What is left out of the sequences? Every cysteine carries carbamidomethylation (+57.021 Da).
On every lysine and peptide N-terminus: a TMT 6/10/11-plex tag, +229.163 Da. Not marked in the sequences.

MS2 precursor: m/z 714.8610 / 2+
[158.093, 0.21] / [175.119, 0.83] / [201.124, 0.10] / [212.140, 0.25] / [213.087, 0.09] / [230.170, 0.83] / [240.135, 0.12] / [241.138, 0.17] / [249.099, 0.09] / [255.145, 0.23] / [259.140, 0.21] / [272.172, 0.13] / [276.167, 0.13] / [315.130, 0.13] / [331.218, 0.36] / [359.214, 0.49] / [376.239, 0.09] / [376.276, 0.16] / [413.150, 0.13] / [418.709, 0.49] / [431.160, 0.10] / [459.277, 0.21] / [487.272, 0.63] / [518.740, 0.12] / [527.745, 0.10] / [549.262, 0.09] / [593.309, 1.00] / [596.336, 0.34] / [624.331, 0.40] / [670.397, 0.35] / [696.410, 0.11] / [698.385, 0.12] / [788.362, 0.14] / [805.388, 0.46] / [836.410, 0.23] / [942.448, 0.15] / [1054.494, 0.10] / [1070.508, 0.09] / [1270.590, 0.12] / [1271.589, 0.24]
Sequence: EQHPDMSVTR
Certainty: confident, 99%
Not ruled out: none in contention
Monoisotopic mass: 1427.7030 Da; Precursor mass error: +3.1 ppm; Explained intensity: 75%; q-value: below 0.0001; Measured neutral mass: 1427.707 Da; Residues the ladder does not order: P4-D5, M6-S7
Fragment assignments:
y(5) 593.309
y(1) 175.119
whole tag 230.170
b(2) 487.272
b(5)²⁺ 418.709
b(1) 359.214
y(7) 805.388
b(3) 624.331
a(1) 331.218
a(3) 596.336
b(5) 836.410
y(1)-NH3 158.093
a(2) 459.277
y(2)-NH3 259.140
y(8) 942.448
y(7)-NH3 788.362
y(2) 276.167
b(7)-H2O²⁺ 518.740
b(7) 1054.494
internal-PDMS 431.160
b(7)²⁺ 527.745
internal-VT 201.124
internal-PD 213.087
y(9) 1070.508

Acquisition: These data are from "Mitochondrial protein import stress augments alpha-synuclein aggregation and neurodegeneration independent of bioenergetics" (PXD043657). The sample was taken from Mus musculus. The sample: material: spinal cord, Triton X-100 insoluble fraction; extract: 0.5% Triton X-100 insoluble fraction. Enzyme: trypsin. Spectra were acquired on Orbitrap Fusion Lumos.